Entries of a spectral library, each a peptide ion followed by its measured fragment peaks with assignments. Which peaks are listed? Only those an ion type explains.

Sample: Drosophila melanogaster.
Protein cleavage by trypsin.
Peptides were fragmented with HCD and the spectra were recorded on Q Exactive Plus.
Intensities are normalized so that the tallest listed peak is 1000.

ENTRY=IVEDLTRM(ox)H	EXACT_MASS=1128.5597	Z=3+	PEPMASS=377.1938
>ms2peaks
84.05 : 39 [E-H2O immonium]
86.10 : 1000 [L/I immonium]
88.04 : 18 [D immonium]
102.06 : 57 [E immonium]
110.07 : 114 [H immonium]
112.09 : 25 [R-NH3 immonium]
156.08 : 101 [y1]
185.16 : 217 [a2]
187.14 : 51 [LT-CO internal]
201.12 : 102 [VE-CO internal]
213.16 : 60 [b2]
215.14 : 37 [LT internal]
229.12 : 54 [VE internal]
245.08 : 27 [ED internal]
305.18 : 23 [y5-CH4SO++]
337.18 : 66 [y5++]
344.15 : 34 [VED internal]
394.69 : 30 [y6++]
450.21 : 137 [y7-H2O++]
459.21 : 164 [y3]
476.75 : 60 [y8-CH4SO++]
496.26 : 24 [y4-CH4SO]
508.75 : 125 [y8++]
560.26 : 43 [y4]
609.35 : 31 [y5-CH4SO]
673.35 : 32 [y5]
724.37 : 43 [y6-CH4SO]
788.37 : 75 [y6]
917.41 : 40 [y7]
$$$$
Confidence: high